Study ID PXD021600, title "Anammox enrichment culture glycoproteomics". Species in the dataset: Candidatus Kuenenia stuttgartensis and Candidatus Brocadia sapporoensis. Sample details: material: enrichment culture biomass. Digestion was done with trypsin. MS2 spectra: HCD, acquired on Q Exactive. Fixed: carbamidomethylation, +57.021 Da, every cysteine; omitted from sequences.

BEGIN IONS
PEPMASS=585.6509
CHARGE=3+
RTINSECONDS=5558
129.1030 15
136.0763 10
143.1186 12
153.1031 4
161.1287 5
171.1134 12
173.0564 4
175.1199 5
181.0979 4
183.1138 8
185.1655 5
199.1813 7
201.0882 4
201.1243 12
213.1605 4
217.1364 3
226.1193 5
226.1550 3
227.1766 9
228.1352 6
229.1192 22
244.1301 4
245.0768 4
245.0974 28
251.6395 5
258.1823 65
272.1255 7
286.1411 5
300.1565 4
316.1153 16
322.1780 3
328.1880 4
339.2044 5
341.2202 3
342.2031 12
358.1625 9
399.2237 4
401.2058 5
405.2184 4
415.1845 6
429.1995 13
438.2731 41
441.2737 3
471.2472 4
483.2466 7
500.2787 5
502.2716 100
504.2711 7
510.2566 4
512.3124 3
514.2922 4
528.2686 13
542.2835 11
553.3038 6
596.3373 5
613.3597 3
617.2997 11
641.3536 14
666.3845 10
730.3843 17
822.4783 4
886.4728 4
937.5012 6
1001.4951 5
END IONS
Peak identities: no ion series assigned
Putative peptide: no reliable match